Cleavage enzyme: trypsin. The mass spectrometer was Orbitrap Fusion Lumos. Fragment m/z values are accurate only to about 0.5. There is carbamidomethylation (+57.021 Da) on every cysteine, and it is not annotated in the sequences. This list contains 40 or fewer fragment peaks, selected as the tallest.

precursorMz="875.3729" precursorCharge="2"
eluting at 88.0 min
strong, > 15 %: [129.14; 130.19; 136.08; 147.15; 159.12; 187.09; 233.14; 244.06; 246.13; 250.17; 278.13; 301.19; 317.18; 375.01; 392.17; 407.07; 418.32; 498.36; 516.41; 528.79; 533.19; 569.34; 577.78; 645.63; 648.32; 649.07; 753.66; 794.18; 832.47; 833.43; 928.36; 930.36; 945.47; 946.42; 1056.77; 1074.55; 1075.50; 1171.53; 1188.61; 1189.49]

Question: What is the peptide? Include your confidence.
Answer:
- SVNYNELS[Phospho]DDDTAVK [0.99]

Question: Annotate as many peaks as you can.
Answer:
a2: 159.12
b2: 187.09
b3: 301.19
y9-H3PO4: 945.47
y8-H3PO4: 832.47
y1: 147.15
y9-H3PO4 13C: 946.42
y11-H3PO4: 1188.61
y1-H2O: 129.14
immonium Y: 136.08
y4: 418.32
y10-H3PO4: 1074.55
y6: 648.32
y2: 246.13
y3: 317.18
y11-H3PO4 13C: 1189.49
y5: 533.19
y8: 930.36
y10-H3PO4 13C: 1075.50
y8-H3PO4 13C: 833.43
y10-H2O++: 577.78

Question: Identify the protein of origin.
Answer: DNA repair protein RAD16 (RAD16, P31244), residues 18 to 32.

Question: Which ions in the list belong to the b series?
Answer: b2 and b3.